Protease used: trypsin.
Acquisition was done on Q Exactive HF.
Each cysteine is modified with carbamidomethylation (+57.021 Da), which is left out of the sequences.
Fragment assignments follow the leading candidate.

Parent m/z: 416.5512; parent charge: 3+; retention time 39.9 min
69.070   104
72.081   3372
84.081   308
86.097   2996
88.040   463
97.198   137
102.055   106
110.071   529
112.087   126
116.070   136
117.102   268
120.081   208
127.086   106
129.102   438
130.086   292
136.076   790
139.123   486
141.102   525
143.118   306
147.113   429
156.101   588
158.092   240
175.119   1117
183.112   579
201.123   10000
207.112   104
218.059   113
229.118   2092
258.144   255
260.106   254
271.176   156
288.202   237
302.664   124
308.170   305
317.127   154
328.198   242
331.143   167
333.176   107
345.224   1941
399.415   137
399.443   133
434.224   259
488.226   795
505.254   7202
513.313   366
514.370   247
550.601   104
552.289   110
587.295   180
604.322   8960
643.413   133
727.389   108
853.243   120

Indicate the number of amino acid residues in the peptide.
Length: 11 residues.

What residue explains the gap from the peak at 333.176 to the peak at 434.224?
Spacing 101.048 -> threonine (T), residue mass 101.048.

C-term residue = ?
Lysine, K.

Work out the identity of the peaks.
imm(V) 72.081
imm(K-NH3) 84.081
imm(L/I) 86.097
imm(E) 102.055
imm(H) 110.071
imm(F) 120.081
y1-H2O 129.102
y1-NH3 130.086
imm(Y) 136.076
a2 143.118
y1 147.113
y2-H2O 258.144
b3 308.170
y3 333.176
y4 434.224
b5 552.289
y10-NH3++ 587.295

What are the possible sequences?
GIHPFVYTGEK
Confidence: 99%